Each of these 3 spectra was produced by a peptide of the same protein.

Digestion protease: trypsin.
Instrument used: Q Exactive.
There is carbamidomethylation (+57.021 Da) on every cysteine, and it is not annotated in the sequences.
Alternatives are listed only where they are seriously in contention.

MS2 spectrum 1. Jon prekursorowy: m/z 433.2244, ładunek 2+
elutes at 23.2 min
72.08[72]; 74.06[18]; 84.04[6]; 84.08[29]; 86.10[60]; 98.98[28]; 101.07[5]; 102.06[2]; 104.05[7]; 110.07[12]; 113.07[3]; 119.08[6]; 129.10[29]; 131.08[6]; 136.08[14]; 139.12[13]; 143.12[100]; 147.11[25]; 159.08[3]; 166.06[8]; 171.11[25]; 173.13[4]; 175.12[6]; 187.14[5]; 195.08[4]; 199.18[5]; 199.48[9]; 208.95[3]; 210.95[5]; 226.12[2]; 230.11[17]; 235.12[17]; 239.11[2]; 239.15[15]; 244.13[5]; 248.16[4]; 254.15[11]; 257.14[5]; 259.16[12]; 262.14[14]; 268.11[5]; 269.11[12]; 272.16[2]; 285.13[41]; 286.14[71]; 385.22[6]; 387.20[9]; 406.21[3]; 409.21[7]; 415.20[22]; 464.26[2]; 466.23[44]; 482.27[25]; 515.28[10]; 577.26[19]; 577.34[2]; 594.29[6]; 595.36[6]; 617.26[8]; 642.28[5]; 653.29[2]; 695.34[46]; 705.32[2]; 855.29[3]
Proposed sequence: AVTQGFDK 99%
Ions assigned:
m/z 147.11: y1
m/z 262.14: y2
m/z 409.21: y3
m/z 466.23: y4
m/z 594.29: y5
m/z 695.34: y6
m/z 171.11: b2
m/z 272.16: b3
m/z 129.10: y1-18
m/z 244.13: y2-18
m/z 577.26: y5-17
m/z 254.15: b3-18
m/z 143.12: a2
m/z 72.08: Imm-V
m/z 74.06: Imm-T
m/z 84.04: Imm-Q-17
m/z 84.08: Imm-K-17
m/z 101.07: Imm-Q

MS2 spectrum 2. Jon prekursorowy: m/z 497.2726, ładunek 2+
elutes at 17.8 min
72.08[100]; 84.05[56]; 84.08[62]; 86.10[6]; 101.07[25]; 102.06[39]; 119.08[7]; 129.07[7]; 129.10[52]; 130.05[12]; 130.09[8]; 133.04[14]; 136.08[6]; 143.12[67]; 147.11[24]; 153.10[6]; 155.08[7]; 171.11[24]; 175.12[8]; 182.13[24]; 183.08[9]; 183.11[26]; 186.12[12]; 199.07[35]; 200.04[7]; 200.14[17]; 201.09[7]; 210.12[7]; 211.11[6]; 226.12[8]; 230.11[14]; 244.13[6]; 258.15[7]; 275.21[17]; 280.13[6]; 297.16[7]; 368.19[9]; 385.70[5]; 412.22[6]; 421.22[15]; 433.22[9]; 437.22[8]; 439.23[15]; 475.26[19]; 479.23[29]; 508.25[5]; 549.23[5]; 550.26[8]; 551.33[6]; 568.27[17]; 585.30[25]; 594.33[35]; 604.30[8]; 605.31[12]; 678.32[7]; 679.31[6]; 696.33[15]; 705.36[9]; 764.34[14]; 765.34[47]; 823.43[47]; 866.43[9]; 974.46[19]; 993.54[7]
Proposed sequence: AVTQGFDKK 99%
Ions assigned:
m/z 147.11: y1
m/z 275.21: y2
m/z 594.33: y5
m/z 823.43: y7
m/z 412.22: y7^2
m/z 171.11: b2
m/z 604.30: b6
m/z 129.10: y1-18
m/z 130.09: y1-17
m/z 705.36: y6-17
m/z 153.10: b2-18
m/z 439.23: b5-18
m/z 143.12: a2
m/z 993.54: precursor
m/z 72.08: Imm-V
m/z 84.05: Imm-Q-17
m/z 84.08: Imm-K-17
m/z 101.07: Imm-Q

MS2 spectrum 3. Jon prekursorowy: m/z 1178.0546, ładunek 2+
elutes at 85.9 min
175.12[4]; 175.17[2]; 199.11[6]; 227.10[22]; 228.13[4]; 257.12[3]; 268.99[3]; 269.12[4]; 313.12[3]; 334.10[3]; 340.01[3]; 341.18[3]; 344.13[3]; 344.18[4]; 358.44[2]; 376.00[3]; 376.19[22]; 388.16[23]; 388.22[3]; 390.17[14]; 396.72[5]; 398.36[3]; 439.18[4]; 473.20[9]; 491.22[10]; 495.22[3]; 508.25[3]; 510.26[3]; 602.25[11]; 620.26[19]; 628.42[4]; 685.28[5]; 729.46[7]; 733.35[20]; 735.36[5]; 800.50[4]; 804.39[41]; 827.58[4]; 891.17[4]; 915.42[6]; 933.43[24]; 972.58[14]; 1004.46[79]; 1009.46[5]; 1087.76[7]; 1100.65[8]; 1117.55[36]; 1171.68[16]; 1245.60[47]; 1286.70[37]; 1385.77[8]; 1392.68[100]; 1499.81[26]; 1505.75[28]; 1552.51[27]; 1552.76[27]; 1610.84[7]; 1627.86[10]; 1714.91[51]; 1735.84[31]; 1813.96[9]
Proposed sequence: ETPEYTELFQIAEALEDSNR 99%
Ions assigned:
m/z 175.12: y1
m/z 376.19: y3
m/z 491.22: y4
m/z 733.35: y6
m/z 804.39: y7
m/z 933.43: y8
m/z 1004.46: y9
m/z 1117.55: y10
m/z 1245.60: y11
m/z 1392.68: y12
m/z 1505.75: y13
m/z 620.26: b5
m/z 1735.84: b15
m/z 473.20: y4-18
m/z 915.42: y8-18
m/z 439.18: b4-18
m/z 602.25: b5-18
m/z 199.11: int. TP
m/z 227.10: int. PE
m/z 344.18: int. TEL
m/z 390.17: int. PEY

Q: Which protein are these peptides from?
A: DNA polymerase III subunit alpha (dnaE, A0A0B7GS92, Treponema phagedenis).

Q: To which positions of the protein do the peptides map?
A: ETPEYTELFQIAEALEDSNR (481-500), AVTQGFDK (716-723), AVTQGFDKK (716-724).

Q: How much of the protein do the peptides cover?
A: The peptides include 29 of the 1139 residues of the protein (3%).